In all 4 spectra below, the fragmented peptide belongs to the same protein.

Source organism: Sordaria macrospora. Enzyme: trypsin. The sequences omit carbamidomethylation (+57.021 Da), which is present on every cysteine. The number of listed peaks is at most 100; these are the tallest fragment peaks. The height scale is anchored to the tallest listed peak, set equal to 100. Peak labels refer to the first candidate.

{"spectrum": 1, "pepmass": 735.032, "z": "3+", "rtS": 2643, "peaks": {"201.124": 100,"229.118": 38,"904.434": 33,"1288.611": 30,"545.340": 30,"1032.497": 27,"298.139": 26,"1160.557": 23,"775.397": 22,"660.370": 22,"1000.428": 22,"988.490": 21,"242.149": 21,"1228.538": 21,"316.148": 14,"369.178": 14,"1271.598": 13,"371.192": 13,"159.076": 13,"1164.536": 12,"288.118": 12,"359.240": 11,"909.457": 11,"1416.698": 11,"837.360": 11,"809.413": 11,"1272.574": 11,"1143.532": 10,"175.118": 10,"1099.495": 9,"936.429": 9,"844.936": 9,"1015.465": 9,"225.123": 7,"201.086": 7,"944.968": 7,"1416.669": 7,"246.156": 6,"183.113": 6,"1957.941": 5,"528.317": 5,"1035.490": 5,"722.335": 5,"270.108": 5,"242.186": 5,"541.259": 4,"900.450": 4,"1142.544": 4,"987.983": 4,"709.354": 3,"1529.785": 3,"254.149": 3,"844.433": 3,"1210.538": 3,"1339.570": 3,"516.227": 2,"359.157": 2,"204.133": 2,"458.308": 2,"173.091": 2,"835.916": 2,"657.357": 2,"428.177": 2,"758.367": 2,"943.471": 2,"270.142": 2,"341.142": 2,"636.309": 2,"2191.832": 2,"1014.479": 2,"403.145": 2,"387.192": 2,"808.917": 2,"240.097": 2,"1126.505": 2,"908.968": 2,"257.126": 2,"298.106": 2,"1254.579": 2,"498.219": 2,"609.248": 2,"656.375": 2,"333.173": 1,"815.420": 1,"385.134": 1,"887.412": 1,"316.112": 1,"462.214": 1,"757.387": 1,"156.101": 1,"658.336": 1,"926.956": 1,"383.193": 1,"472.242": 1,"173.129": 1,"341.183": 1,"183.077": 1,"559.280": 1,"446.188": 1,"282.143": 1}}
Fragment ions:
* 175.118 = y1
* 246.156 = y2
* 359.240 = y3
* 458.308 = y4
* 545.340 = y5
* 660.370 = y6
* 775.397 = y7
* 904.434 = y8
* 1032.497 = y9
* 1160.557 = y10
* 1288.611 = y11
* 1416.698 = y12
* 1529.785 = y13
* 808.917 = y14^2+
* 844.433 = y15^2+
* 908.968 = y16^2+
* 987.983 = y18^2+
* 229.118 = b2
* 316.148 = b3
* 387.192 = b4
* 516.227 = b5
* 1957.941 = b18
* 528.317 = y5-NH3
* 757.387 = y7-H2O
* 758.367 = y7-NH3
* 887.412 = y8-NH3
* 1014.479 = y9-H2O
* 1015.465 = y9-NH3
* 1142.544 = y10-H2O
* 1143.532 = y10-NH3
* 1271.598 = y11-NH3
* 636.309 = y11-NH3^2+
* 835.916 = y15-NH3^2+
* 900.450 = y16-NH3^2+
* 298.139 = b3-H2O
* 369.178 = b4-H2O
* 498.219 = b5-H2O
* 201.124 = a2
* 159.076 = internal-SA
* 173.091 = internal-AE-CO
* 183.077 = internal-AE-H2O
* 201.086 = internal-AE
* 242.186 = internal-LK
* 257.126 = internal-QQ
* 270.108 = internal-SAE-H2O
* 288.118 = internal-SAE
* 359.157 = internal-SAEA
Candidates:
#1 DLSAEASLKQQQEDDSVLAR (99%)
Likely also present: LQEVYDLM(ox)EEGK, charge 2, m/z 735.34; its peaks: y2 204.133, b2 242.149, b3 371.192, y6 722.335, y7 837.360, y8 1000.428, y9 1099.495, y10 1228.538

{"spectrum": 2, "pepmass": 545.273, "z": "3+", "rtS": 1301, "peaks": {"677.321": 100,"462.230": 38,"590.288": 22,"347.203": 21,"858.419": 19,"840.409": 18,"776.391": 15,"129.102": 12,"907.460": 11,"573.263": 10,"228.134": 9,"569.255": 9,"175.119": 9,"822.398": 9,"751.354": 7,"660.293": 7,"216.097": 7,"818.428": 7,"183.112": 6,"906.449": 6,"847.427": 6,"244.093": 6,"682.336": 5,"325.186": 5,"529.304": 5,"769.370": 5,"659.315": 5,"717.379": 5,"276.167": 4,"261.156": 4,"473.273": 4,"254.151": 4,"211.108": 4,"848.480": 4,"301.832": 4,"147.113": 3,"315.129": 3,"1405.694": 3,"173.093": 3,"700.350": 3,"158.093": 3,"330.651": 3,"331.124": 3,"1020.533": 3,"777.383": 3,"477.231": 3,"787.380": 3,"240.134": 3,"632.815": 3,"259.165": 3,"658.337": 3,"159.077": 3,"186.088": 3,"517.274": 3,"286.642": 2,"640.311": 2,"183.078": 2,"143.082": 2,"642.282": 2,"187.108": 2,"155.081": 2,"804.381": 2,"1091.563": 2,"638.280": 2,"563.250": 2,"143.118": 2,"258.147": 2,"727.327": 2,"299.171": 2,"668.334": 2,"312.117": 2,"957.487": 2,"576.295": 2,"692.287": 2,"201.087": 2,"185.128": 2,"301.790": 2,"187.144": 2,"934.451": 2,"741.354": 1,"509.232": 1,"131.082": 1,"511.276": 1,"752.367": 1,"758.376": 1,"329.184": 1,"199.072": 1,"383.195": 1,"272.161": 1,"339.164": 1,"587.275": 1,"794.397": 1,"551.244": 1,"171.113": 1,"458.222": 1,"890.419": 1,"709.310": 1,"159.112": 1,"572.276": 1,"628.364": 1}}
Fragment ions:
* 175.119 = y1
* 276.167 = y2
* 347.203 = y3
* 462.230 = y4
* 590.288 = y5
* 677.321 = y6
* 339.164 = y6^2+
* 776.391 = y7
* 847.427 = y8
* 934.451 = y9
* 201.087 = b2
* 458.222 = b4
* 700.350 = b6
* 787.380 = b7
* 858.419 = b8
* 957.487 = b9
* 158.093 = y1-NH3
* 572.276 = y5-H2O
* 573.263 = y5-NH3
* 286.642 = y5-H2O^2+
* 659.315 = y6-H2O
* 660.293 = y6-NH3
* 330.651 = y6-NH3^2+
* 758.376 = y7-H2O
* 183.078 = b2-H2O
* 312.117 = b3-H2O
* 569.255 = b5-H2O
* 682.336 = b6-H2O
* 769.370 = b7-H2O
* 840.409 = b8-H2O
* 173.093 = a2
* 131.082 = internal-SA-CO
* 143.118 = internal-AV-CO
* 159.077 = internal-SA
* 159.112 = internal-VS-CO
* 171.113 = internal-AV
* 187.108 = internal-VS
* 216.097 = internal-SQ
* 240.134 = internal-EK-H2O
* 244.093 = internal-QD
* 254.151 = internal-LSA-H2O
* 258.147 = internal-EK
* 272.161 = internal-LSA
* 315.129 = internal-QDA
* 329.184 = internal-AEK
* 331.124 = internal-SQD
Candidates:
#1 EAEKELSAVSQDATR (99%)
Likely also present: LNAAGDAISDKVSENK, charge 3, m/z 544.61; its peaks: y1 147.113, b2 228.134, y2 261.156, b3 299.171, y4 477.231, y5 576.295, y8 906.449

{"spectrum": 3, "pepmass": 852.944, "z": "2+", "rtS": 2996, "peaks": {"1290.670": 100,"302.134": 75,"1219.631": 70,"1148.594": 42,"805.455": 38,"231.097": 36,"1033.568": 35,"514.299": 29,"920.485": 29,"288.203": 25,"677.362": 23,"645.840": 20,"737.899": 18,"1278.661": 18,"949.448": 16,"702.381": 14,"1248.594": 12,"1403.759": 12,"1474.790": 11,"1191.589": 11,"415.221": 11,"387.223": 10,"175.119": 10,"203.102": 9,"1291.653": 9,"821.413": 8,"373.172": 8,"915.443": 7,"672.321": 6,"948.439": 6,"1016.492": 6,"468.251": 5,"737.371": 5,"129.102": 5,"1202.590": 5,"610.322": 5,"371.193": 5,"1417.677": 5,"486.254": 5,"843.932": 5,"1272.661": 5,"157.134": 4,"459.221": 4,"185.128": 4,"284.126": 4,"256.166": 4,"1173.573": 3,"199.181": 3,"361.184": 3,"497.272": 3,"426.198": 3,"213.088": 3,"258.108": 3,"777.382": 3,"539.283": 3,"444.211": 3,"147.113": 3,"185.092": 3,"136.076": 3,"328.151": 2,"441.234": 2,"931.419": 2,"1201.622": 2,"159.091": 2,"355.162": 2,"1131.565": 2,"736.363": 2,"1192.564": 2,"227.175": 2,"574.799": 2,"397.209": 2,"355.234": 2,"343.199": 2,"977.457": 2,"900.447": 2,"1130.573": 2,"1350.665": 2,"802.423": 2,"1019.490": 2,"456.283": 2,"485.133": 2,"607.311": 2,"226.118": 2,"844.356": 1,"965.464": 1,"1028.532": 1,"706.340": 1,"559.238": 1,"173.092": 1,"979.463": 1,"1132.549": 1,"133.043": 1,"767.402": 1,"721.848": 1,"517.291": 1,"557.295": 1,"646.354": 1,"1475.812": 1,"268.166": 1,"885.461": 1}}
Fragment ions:
* 175.119 = y1
* 288.203 = y2
* 514.299 = y4
* 677.362 = y5
* 805.455 = y6
* 920.485 = y7
* 1033.568 = y8
* 517.291 = y8^2+
* 1148.594 = y9
* 574.799 = y9^2+
* 1219.631 = y10
* 610.322 = y10^2+
* 1290.670 = y11
* 645.840 = y11^2+
* 1403.759 = y12
* 702.381 = y12^2+
* 1474.790 = y13
* 737.899 = y13^2+
* 802.423 = y14^2+
* 231.097 = b2
* 302.134 = b3
* 415.221 = b4
* 486.254 = b5
* 557.295 = b6
* 672.321 = b7
* 1028.532 = b10
* 1191.589 = b11
* 1417.677 = b13
* 497.272 = y4-NH3
* 1131.565 = y9-NH3
* 1201.622 = y10-H2O
* 1272.661 = y11-H2O
* 213.088 = b2-H2O
* 284.126 = b3-H2O
* 397.209 = b4-H2O
* 468.251 = b5-H2O
* 539.283 = b6-H2O
* 767.402 = b8-H2O
* 1173.573 = b11-H2O
* 203.102 = a2
* 387.223 = a4
* 843.932 = precursor-H2O^2+
* 157.134 = internal-AI-CO
* 185.128 = internal-AI
* 256.166 = internal-AIA
* 258.108 = internal-AAD
* 371.193 = internal-IAAD
* 136.076 = Y immonium
Candidates:
#1 TEAIAADLDKYPELR (99%)

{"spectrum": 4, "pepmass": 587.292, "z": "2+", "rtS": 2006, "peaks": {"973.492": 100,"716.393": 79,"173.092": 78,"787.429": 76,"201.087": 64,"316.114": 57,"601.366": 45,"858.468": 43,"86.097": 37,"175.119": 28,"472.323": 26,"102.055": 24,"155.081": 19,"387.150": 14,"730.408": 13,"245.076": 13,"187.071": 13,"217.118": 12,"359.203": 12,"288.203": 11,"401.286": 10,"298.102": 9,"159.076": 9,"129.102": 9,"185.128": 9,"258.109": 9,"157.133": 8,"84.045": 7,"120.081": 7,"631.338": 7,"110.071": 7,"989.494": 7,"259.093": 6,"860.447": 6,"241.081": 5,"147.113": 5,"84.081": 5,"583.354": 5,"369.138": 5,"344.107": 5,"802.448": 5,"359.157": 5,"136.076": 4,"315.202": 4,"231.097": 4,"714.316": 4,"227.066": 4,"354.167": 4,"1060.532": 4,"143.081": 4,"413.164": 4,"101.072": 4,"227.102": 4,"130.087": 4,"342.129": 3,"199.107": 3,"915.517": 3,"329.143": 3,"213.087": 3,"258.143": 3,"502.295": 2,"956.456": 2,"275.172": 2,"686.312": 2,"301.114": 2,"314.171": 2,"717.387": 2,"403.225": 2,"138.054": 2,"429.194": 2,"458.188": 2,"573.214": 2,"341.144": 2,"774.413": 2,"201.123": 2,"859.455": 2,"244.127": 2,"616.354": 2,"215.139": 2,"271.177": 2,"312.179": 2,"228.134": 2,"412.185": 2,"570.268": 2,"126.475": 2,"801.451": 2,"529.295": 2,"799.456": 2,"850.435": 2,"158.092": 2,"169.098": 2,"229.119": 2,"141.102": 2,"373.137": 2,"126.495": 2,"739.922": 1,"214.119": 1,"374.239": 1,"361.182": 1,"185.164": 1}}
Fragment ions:
* 175.119 = y1
* 288.203 = y2
* 401.286 = y3
* 472.323 = y4
* 601.366 = y5
* 716.393 = y6
* 787.429 = y7
* 858.468 = y8
* 973.492 = y9
* 201.087 = b2
* 316.114 = b3
* 387.150 = b4
* 458.188 = b5
* 573.214 = b6
* 158.092 = y1-NH3
* 271.177 = y2-NH3
* 583.354 = y5-H2O
* 298.102 = b3-H2O
* 369.138 = b4-H2O
* 173.092 = a2
* 359.157 = a4
* 143.081 = internal-AA
* 159.076 = internal-DA-CO
* 187.071 = internal-DA
* 227.066 = internal-ED-H2O
* 245.076 = internal-ED
* 258.109 = internal-DAA
* 373.137 = internal-DAAD
* 84.045 = E-H2O immonium
* 86.097 = L/I immonium
* 102.055 = E immonium
Candidates:
#1 AEDAADEALLR (99%)
Likely also present: LAEEVEVVER, charge 2, m/z 586.81; its peaks: b2 185.128, b3 314.171, y4 502.295, y5 631.338, y6 730.408, y7 859.455

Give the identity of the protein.
BSD domain-containing protein (SMACR_06329, A0A8S8ZWI4).

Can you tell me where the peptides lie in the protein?
EAEKELSAVSQDATR (70-84), DLSAEASLKQQQEDDSVLAR (142-161), AEDAADEALLR (176-186), TEAIAADLDKYPELR (277-291).

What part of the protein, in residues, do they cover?
They account for 61 of the protein's 449 residues (14%).